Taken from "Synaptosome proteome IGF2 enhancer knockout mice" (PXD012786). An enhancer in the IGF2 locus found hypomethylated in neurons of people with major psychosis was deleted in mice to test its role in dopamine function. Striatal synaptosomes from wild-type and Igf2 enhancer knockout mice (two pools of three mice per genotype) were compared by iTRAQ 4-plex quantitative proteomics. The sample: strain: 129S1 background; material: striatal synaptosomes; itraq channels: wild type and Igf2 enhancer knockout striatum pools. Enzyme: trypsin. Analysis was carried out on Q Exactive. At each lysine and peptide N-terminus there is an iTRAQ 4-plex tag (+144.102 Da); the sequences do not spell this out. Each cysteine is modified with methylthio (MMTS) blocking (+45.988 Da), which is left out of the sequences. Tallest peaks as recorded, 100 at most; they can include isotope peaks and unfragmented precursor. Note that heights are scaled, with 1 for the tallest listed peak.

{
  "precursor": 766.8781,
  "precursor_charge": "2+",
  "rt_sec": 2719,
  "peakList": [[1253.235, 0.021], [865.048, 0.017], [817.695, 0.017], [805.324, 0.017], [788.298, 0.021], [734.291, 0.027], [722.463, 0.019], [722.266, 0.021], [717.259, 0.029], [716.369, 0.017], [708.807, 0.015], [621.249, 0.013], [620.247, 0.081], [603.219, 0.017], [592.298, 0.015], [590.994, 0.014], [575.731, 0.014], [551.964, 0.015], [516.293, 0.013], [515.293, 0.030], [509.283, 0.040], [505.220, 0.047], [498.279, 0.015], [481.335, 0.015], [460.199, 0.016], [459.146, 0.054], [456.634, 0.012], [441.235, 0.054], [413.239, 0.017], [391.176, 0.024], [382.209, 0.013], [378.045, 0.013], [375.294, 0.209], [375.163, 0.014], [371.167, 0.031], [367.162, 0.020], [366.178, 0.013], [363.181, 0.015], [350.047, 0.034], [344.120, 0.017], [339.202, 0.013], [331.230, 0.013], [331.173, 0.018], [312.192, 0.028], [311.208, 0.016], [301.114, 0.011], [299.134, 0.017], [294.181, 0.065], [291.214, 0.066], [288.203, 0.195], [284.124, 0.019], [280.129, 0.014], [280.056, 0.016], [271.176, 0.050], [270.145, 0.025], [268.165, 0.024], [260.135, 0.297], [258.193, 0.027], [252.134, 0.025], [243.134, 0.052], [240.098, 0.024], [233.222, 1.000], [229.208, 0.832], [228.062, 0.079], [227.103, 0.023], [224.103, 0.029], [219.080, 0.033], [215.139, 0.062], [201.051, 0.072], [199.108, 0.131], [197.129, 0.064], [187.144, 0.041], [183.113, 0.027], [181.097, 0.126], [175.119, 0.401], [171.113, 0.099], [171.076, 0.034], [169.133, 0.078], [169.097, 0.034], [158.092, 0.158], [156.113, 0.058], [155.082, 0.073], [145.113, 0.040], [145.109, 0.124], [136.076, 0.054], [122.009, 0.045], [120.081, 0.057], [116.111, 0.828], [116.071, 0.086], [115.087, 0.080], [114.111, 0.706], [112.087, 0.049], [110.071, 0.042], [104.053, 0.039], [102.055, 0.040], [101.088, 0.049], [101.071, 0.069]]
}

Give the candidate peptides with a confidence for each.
{"DMNDNAPTIEIR": 0.99}

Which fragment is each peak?
116.11 (tag reporter); 114.11 (tag reporter); 175.12 (y1); 260.14 (b1); 288.20 (y2); 158.09 (y1-NH3); 145.11 (cleaved tag); 620.25 (b4); 294.18 (int PTI-H2O); 441.24 (int PTIE); 271.18 (y2-NH3); 112.09 (R-NH3 immonium); 505.22 (b3); 102.06 (E immonium); 104.05 (M immonium); 717.26 (b5-NH3); 312.19 (int PTI); 734.29 (b5); 270.15 (int APT); 252.13 (int APT-H2O); 391.18 (b2); 788.30 (b6-NH3); 603.22 (b4-NH3); 344.12 (int NDN); 805.32 (b6); 363.18 (a2); 621.25 (b4 13C); 301.11 (int DNA)

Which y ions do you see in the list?
y1 and y2.

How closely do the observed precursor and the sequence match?
The mass error is -0.4 ppm, as the calculated m/z is 766.8784.

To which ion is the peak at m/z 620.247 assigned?
m/z 620.247 represents b4, namely the first 4 residues (DMND), charge 1+.

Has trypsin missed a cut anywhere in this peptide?
No, none.